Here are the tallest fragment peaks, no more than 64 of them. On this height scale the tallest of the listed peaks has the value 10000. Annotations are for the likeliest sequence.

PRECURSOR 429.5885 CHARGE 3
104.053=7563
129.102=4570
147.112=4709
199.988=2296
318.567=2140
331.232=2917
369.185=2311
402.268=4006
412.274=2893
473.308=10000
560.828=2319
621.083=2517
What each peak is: 147.112 y1 +K | 331.232 y3 +AI | 402.268 y4 +A | 473.308 y5 +A | 129.102 y1-H2O | 104.053 Imm-M
Leading candidate: LKALADAMAAAIK
Estimated confidence: 0.90
Modified residues: none
Elemental formula: C57H103N15O16S
Precursor mass error: +0.7 ppm
Intensity explained: 70%
Backbone bonds with an ion: 4 of 12
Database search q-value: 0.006
Source protein: FprA family A-type flavoprotein (CPZ25_007960, A0A4P9C991)
Neutral mass: 1285.744 Da
Order taken from the database: L1-M8, A11-I12

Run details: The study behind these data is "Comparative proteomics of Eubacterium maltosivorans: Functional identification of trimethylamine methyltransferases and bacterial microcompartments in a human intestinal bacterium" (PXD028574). Source organism: Eubacterium maltosivorans. Experimental condition: material: cells; medium: basal medium with 2.5 g/L peptone and 2.5 g/L yeast extract; treatment: carnitine; dose: 20 mM; time: late exponential phase. Digestion was done with trypsin. The measurements used Orbitrap Exploris 480 as the mass spectrometer and HCD for fragmentation.